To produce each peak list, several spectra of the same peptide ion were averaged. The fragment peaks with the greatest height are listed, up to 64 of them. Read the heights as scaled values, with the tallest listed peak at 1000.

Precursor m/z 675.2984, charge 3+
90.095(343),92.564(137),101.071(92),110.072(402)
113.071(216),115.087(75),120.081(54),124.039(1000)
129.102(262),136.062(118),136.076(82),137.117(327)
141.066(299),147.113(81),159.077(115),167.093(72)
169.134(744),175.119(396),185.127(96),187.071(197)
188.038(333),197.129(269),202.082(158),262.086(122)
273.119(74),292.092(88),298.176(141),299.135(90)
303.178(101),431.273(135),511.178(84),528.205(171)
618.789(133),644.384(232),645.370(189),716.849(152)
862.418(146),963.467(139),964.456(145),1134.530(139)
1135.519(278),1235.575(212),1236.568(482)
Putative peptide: GM(+15.99)GESNPVTGN(+0.98)TCDNVKQR - 0.95
Mods: oxidation on M2 and deamidation on N11; Formula: C78H130N26O33S2; Calculated mass: 2022.8735 Da; Intensity explained: 36%; Bonds covered: 10 of 18; Taxon: Escherichia coli
Ion assignments: 175.119 is y1 +R; 303.178 is y2 +Q; 431.273 is y3 +K; 644.384 is y5 +NV; 862.418 is y7 +CD; 963.467 is y8 +T; 1135.519 is y10 +GN(+0.98); 1236.568 is y11 +T; 618.789 is y11++; 716.849 is y13++ +PV; 262.086 is b3 +GM(+15.99)G; 141.066 is b2-CH4SO; 528.205 is b6-CH4SO; 298.176 is int(PVT); 299.135 is int(SNP); 101.071 is imm(Q); 964.456 is y8 isotope

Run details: Source organism: Escherichia coli. Fragmentation was carried out by HCD.